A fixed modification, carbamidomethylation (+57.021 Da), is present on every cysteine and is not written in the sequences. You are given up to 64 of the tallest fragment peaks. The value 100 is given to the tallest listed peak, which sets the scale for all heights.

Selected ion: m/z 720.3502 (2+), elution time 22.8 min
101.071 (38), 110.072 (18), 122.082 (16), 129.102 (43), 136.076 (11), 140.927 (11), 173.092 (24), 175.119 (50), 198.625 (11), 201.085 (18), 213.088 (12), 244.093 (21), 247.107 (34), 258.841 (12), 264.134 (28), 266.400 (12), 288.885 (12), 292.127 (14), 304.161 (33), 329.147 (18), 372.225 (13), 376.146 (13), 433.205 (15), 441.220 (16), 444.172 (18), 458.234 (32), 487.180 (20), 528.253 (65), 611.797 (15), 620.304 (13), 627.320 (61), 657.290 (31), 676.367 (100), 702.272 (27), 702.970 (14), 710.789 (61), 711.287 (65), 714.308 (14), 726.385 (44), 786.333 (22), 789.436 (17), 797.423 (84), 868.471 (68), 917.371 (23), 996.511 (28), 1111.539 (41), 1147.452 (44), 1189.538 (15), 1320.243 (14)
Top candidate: AEQDQAAVVSHQ(deam)R
Estimated probability: 99%
Calculated monoisotopic mass: 1438.6801 Da
Precursor error: +4.0 ppm
Share of listed intensity explained: 48%
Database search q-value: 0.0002
Protein match: acetyl-CoA C-acyltransferase (AXG93_4085s1170, A0A176WKD8)
Residues: 276-288
Protein's organism: Marchantia polymorpha
Observed mass: 1438.686 Da
Annotated peaks: 175.119 = y1, 304.161 = y2, 441.220 = y3, 528.253 = y4, 627.320 = y5, 726.385 = y6, 797.423 = y7, 868.471 = y8, 996.511 = y9, 1111.539 = y10, 620.304 = y11^2+, 201.085 = b2, 329.147 = b3, 444.172 = b4, 714.308 = b7, 611.797 = y11-17^2+, 173.092 = a2, 244.093 = internal QD, 101.071 = immonium Q, 110.072 = immonium H

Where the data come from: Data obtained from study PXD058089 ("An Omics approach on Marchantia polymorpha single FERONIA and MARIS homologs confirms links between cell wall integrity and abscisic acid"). Organism: Marchantia polymorpha. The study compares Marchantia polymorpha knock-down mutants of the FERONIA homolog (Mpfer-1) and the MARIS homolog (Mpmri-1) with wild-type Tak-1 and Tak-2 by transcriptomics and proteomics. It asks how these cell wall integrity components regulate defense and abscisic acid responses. The proteins were cleaved with trypsin. Acquisition details: instrument Q Exactive Plus, fragmentation HCD.